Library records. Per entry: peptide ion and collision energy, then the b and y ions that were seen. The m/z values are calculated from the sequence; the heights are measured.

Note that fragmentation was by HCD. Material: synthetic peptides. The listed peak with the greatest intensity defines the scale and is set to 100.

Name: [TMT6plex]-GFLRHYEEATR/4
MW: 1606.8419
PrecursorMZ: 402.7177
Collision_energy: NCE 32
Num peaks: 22
174.106 1 y3++
175.119 22 y1
276.167 25 y2
280.840 12 b5+++
287.192 7 b1
335.194 2 b6+++
347.204 46 y3
352.226 68 b4++
378.208 16 b7+++
420.756 100 b5++
434.260 12 b2
476.246 53 y4
502.287 27 b6++
531.260 3 y8++
547.344 7 b3
566.809 23 b7++
587.802 2 y9++
605.289 19 y5
631.330 8 b8++
666.849 1 b9++
703.445 17 b4
768.352 3 y6

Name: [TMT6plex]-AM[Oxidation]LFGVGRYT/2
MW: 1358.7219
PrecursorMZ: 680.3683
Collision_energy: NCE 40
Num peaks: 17
120.066 8 y1
283.129 39 y2
301.207 100 b1
439.230 7 y3
448.243 21 b2
496.251 13 y4
539.307 10 b8++
561.327 17 b3
595.320 7 y5
652.341 34 y6
708.395 11 b4
765.417 24 b5
799.410 25 y7
864.485 4 b6
912.494 24 y8
921.507 2 b7
1077.608 10 b8

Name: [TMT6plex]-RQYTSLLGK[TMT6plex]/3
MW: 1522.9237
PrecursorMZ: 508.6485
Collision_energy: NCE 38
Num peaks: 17
193.639 3 b1++
257.669 3 b2++
273.694 2 y3++
339.200 3 b3++
376.276 78 y1
386.271 7 b1
389.724 9 b4++
433.240 21 b5++
433.297 100 y2
489.782 25 b6++
546.381 48 y3
574.835 4 b8++
659.465 12 y4
677.393 3 b3
746.497 8 y5
865.473 7 b5
978.557 9 b6

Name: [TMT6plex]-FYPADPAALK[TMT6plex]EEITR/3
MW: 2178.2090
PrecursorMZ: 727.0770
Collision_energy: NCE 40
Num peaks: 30
175.119 32 y1
276.167 6 y2
377.239 61 b1
389.251 11 y3
502.801 2 y6++
518.293 10 y4
540.302 50 b2
559.343 3 y7++
594.861 7 y8++
630.380 4 y9++
637.355 2 b3
647.336 5 y5
678.906 100 y10++
708.392 8 b4
736.420 3 y11++
820.464 10 y13++
823.419 54 b5
831.469 2 b11++
895.990 3 b12++
901.996 3 y14++
991.509 2 b7
1004.594 5 y6
1062.546 2 b8
1117.678 4 y7
1188.715 5 y8
1259.752 3 y9
1356.805 15 y10
1471.832 1 y11
1542.869 1 y12
1639.922 2 y13

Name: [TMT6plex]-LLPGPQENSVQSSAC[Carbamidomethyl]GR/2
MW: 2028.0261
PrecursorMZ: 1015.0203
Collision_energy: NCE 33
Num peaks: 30
175.119 5 y1
232.140 2 y2
343.254 100 b1
392.171 3 y3
456.338 59 b2
463.208 4 y4
550.240 6 y5
553.391 2 b3
610.413 6 b4
637.272 9 y6
710.318 6 y13++
765.331 10 y7
787.355 11 y15++
835.524 2 b6
843.897 3 y16++
864.399 7 y8
951.431 9 y9
964.567 3 b7
1065.474 17 y10
1078.609 2 b8
1165.641 3 b9
1194.517 9 y11
1264.710 2 b10
1322.575 3 y12
1392.768 1 b11
1419.628 8 y13
1476.650 13 y14
1573.702 70 y15
1686.786 8 y16
1854.922 2 b16

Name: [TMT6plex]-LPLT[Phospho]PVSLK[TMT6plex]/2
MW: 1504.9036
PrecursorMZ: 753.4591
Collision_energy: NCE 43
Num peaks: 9
343.254 100 b1
376.276 46 y1
386.760 3 y5++
440.307 10 b2
489.360 19 y2
553.391 8 b3
576.392 48 y3
675.460 9 y4
772.513 48 y5

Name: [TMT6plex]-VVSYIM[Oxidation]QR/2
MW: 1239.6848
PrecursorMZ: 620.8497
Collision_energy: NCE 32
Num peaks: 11
175.119 84 y1
303.178 9 y2
329.239 75 b1
428.307 34 b2
515.339 41 b3
678.402 91 b4
791.486 100 b5
813.392 14 y6
912.461 43 y7
938.522 16 b6
1066.580 18 b7

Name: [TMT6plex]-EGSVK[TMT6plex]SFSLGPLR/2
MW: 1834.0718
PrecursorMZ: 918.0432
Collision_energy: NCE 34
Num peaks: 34
175.119 77 y1
288.203 2 y2
359.213 60 b1
385.256 14 y3
416.234 14 b2
442.277 31 y4
503.266 24 b3
523.816 7 b6++
555.361 15 y5
597.350 12 b7++
602.335 17 b4
617.379 14 y9++
640.866 24 b8++
642.393 17 y6
666.914 11 y10++
697.408 23 b9++
710.430 7 y11++
725.919 44 b10++
738.940 100 y12++
774.445 7 b11++
789.462 12 y7
830.987 35 b12++
876.494 29 y8
959.593 21 b5
1046.625 7 b6
1193.693 7 b7
1233.752 14 y9
1280.725 12 b8
1332.820 4 y10
1393.809 9 b9
1419.852 4 y11
1450.831 9 b10
1476.874 19 y12
1660.967 11 b12

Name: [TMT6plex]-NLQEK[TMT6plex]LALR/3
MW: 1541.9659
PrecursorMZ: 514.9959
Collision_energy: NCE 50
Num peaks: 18
175.119 100 y1
288.203 9 y2
344.213 81 b1
359.240 13 y3
415.295 2 y5++
457.297 40 b2
472.324 11 y4
536.332 27 b5++
585.356 33 b3
592.874 5 b6++
600.387 6 y8++
628.392 2 b7++
684.934 1 b8++
714.398 30 b4
829.582 2 y5
958.625 2 y6
1071.656 1 b5
1086.683 1 y7

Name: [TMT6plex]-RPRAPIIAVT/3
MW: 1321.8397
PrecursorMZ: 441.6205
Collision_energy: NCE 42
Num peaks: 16
120.066 36 y1
193.639 2 b1++
219.134 5 y2
320.216 12 b3++
355.735 6 b4++
386.271 10 b1
404.261 22 b5++
460.803 100 b6++
483.324 2 b2
517.345 65 b7++
552.864 16 b8++
639.425 2 b3
807.515 4 b5
920.599 13 b6
1033.683 3 b7
1104.720 2 b8

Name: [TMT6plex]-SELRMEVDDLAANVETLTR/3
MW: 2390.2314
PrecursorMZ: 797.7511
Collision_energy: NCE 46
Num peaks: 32
175.119 60 y1
276.167 12 y2
317.202 23 b1
358.219 17 b4++
389.251 8 y3
423.739 2 b5++
446.245 65 b2
488.260 14 b6++
490.298 21 y4
537.794 4 b7++
559.329 29 b3
595.308 31 b8++
619.341 7 y5
652.821 100 b9++
708.870 3 y13++
709.363 18 b10++
715.430 2 b4
718.409 5 y6
744.882 16 b11++
773.391 1 y14++
780.400 5 b12++
832.452 4 y7
837.422 3 b13++
903.489 6 y8
974.527 5 y9
975.513 4 b6
1058.543 1 b17++
1087.611 5 y10
1189.608 4 b8
1202.638 3 y11
1304.635 8 b9
1317.664 1 y12

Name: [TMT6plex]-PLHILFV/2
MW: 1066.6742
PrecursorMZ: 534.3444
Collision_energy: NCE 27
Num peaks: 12
118.086 1 y1
265.155 24 y2
345.729 88 b4++
378.239 4 y3
402.271 100 b5++
440.307 4 b2
475.805 58 b6++
491.323 3 y4
577.366 29 b3
690.450 24 b4
803.534 23 b5
950.602 2 b6

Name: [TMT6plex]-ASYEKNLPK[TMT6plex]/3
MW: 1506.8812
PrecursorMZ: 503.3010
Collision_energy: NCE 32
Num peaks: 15
237.168 7 y2++
301.207 1 b1
376.276 18 y1
388.239 3 b2
404.724 3 b5++
414.779 1 y5++
461.745 22 b6++
473.328 100 y2
518.287 17 b7++
551.303 7 b3
586.413 8 y3
680.345 20 b4
700.456 5 y4
808.440 9 b5
922.483 1 b6